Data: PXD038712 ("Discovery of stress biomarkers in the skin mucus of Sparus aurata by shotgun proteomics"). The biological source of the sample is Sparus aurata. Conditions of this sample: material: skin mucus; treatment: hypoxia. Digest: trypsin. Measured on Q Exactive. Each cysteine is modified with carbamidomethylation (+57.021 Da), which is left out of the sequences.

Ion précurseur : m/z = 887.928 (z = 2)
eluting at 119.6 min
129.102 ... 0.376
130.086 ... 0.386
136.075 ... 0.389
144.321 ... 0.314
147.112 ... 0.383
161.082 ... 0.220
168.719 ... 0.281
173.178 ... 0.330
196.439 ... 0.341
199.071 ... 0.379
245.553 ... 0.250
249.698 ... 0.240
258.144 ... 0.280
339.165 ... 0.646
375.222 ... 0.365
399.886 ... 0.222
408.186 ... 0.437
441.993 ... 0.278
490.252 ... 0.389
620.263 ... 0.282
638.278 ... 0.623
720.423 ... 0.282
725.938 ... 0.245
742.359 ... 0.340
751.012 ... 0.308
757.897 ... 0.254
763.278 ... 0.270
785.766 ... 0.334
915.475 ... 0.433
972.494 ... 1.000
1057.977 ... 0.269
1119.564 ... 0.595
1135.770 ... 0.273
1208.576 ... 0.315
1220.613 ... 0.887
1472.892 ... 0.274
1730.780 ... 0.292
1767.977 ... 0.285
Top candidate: (-17.03)-QLNSETFGPNLTDVEK (prob. 99%)
Cleavages seen: 8 of 15
Protein's organism: Sparus aurata
Measured neutral mass: 1773.841 Da
Order not shown by the fragments: Q1-N3, S4-E5, P9-T12, V14-E15
Peaks accounted for:
129.102 ... 0.376 [y1-H2O]
130.086 ... 0.386 [y1-NH3]
136.075 ... 0.389 [n/a]
144.321 ... 0.314 [n/a]
147.112 ... 0.383 [y1]
161.082 ... 0.220 [n/a]
168.719 ... 0.281 [n/a]
173.178 ... 0.330 [n/a]
196.439 ... 0.341 [n/a]
199.071 ... 0.379 [n/a]
245.553 ... 0.250 [n/a]
249.698 ... 0.240 [n/a]
258.144 ... 0.280 [y2-H2O]
339.165 ... 0.646 [b3]
375.222 ... 0.365 [y3]
399.886 ... 0.222 [n/a]
408.186 ... 0.437 [b4-H2O]
441.993 ... 0.278 [n/a]
490.252 ... 0.389 [y4]
620.263 ... 0.282 [n/a]
638.278 ... 0.623 [b6-H2O]
720.423 ... 0.282 [n/a]
725.938 ... 0.245 [n/a]
742.359 ... 0.340 [n/a]
751.012 ... 0.308 [n/a]
757.897 ... 0.254 [n/a]
763.278 ... 0.270 [n/a]
785.766 ... 0.334 [n/a]
915.475 ... 0.433 [y8]
972.494 ... 1.000 [y9]
1057.977 ... 0.269 [n/a]
1119.564 ... 0.595 [y10]
1135.770 ... 0.273 [n/a]
1208.576 ... 0.315 [n/a]
1220.613 ... 0.887 [y11]
1472.892 ... 0.274 [n/a]
1730.780 ... 0.292 [n/a]
1767.977 ... 0.285 [n/a]